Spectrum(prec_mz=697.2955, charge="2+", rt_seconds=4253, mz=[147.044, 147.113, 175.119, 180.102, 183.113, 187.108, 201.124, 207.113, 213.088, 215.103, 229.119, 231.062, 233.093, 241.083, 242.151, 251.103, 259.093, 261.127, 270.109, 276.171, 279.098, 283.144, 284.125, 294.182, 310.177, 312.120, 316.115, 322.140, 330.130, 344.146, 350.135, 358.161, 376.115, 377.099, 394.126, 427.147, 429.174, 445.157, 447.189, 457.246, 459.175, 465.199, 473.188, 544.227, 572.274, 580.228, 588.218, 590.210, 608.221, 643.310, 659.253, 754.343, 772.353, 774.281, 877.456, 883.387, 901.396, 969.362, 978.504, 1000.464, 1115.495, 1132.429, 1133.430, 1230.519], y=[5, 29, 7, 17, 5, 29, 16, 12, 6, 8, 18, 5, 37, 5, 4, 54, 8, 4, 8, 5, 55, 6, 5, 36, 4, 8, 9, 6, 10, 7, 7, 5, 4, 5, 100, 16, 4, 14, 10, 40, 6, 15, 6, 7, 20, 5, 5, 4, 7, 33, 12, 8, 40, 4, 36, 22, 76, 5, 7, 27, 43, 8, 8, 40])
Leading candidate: YDDVEEAN(deam)YFK
Probability: 0.99
Elemental formula: C63H84N12O24
Bond coverage: 10 of 10
From protein: NADH-ubiquinone oxidoreductase 75 kDa subunit, mitochondrial (ndufs1, Q5RKM2)
Protein positions: 660-670
Assignments:
y1 147.113
int. DV-CO 187.108
int. VE-CO 201.124
int. DV 215.103
int. VE 229.119
int. DD 231.062
int. EE-H2O 241.083
a2 251.103
int. EE 259.093
y2-H2O 276.171
b2 279.098
y2 294.182
int. EAN(deam) 316.115
int. DDV 330.130
int. DVE 344.146
int. AN(deam)Y 350.135
int. VEE 358.161
b3-H2O 376.115
b3 394.126
int. EEAN(deam) 445.157
y3 457.246
int. DDVE 459.175
int. DVEE 473.188
y4 572.274
y5 643.310
y6-H2O 754.343
y6 772.353
y7-H2O 883.387
y7 901.396
y8 1000.464
y9 1115.495
y10 1230.519

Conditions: Taxon: Danio rerio. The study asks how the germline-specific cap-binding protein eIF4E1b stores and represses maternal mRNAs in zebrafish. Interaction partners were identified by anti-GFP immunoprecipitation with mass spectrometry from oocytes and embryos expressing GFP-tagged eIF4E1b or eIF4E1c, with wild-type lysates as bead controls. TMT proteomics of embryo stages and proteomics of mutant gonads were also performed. The peptides result from digestion with trypsin. Tandem mass spectra were obtained by HCD.